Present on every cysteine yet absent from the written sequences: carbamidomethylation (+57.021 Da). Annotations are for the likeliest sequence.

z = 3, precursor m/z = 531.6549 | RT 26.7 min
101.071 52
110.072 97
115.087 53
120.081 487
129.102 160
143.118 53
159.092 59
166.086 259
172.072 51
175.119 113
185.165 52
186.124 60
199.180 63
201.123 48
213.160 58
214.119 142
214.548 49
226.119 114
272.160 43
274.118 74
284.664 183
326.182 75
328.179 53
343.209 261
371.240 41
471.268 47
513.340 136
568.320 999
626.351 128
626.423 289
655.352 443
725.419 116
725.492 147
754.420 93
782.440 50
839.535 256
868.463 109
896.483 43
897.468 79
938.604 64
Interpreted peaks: [(568.320, "y5"), (655.352, "y6"), (626.423, "b6"), (343.209, "y3"), (839.535, "b8"), (284.664, "y5++"), (725.492, "b7"), (214.119, "internal VN"), (513.340, "b5"), (226.119, "internal PQ"), (175.119, "y1"), (868.463, "y8"), (754.420, "y7"), (326.182, "y3-NH3"), (938.604, "b9"), (186.124, "internal VN-CO"), (213.160, "internal IV"), (328.179, "y6++"), (185.165, "internal IV-CO"), (101.071, "imm Q"), (471.268, "y4"), (272.160, "internal TGI")]
Peptide matches: {"KTGILIVNVSPQPAR": "99%"}
PTMs: none; Elemental formula: C71H125N21O20; Precursor mass error: +1.2 ppm; Explained intensity: 66%; Bonds covered: 9 of 14; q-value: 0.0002; Protein match: Protein HflK (hflK, A0A378K252); Residues: 205-219

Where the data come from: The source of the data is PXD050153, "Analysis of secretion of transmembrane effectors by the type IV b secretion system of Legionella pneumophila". organism=Legionella pneumophila. The digesting enzyme was trypsin. Instrument: Q Exactive, HCD.